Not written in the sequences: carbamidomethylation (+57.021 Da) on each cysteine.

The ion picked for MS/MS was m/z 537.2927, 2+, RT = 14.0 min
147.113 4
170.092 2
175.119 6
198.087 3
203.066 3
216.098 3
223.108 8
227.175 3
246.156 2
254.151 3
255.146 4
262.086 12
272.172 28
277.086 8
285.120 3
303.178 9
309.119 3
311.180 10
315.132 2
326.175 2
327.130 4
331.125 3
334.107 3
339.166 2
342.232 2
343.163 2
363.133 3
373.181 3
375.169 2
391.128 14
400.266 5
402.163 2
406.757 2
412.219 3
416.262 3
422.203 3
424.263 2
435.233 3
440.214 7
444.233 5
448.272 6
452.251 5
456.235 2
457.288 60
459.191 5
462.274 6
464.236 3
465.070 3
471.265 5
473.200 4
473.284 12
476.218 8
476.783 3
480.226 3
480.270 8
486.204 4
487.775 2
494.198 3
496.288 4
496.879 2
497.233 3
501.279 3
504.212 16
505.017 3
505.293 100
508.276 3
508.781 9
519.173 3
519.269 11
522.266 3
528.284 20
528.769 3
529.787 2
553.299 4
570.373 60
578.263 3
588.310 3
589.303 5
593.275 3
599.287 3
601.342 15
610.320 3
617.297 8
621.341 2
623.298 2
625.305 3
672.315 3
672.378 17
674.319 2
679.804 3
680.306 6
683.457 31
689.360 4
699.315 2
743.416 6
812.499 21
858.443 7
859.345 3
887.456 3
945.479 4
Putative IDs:
- GGM[+15.9949]ELLGKPR	0.99
Mods: oxidation on M3; Monoisotopic mass: 1072.5699 Da; Precursor error: +0.9 ppm; Explained intensity: 65%; Source protein: non-specific serine/threonine protein kinase (TGME49_253440, S8FAN7); Position in protein: 91-100; Observed mass: 1072.571 Da
Ion assignments:
- y1, 175.119
- y2, 272.172
- y3, 400.266
- y4, 457.288
- y5, 570.373
- y6, 683.457
- y6 2+, 342.232
- y7, 812.499
- y7 2+, 406.757
- y8 2+, 480.270
- y9 2+, 508.781
- b3, 262.086
- b4, 391.128
- b5, 504.212
- b6, 617.297
- b7, 674.319
- y2-NH3, 255.146
- y8-CH4SO 2+, 448.272
- y8-H2O 2+, 471.265
- y9-CH4SO 2+, 476.783
- b3-CH4SO, 198.087
- b4-CH4SO, 327.130
- b5-CH4SO, 440.214
- b5-H2O, 486.204
- b6-CH4SO, 553.299
- b6-H2O, 599.287
- b7-CH4SO, 610.320
- a4, 363.133
- a5, 476.218
- a6, 589.303
- p-CH4SO 2+, 505.293
- p-H2O 2+, 528.284
- int LL, 227.175
- int M[+15.9949]E, 277.086
- int GM[+15.9949]E, 334.107
Further peaks fit a co-eluting peptide: GASDAAQGIGAR, charge 2, m/z 537.27; its peaks: b3 216.098, y2 246.156, y3 303.178, b4 331.125, b5 402.163, y4 416.262, b6 473.200, y5 473.284, y6 601.342, y7 672.378, y8 743.416, y9 858.443, y10 945.479

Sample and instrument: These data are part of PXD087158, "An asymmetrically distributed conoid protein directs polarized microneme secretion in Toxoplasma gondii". The sample under study is from Toxoplasma gondii ME49. Sample details: extract: streptavidin enrichment of biotinylated proteins, in-gel tryptic digest. Enzymatic digestion was performed using trypsin.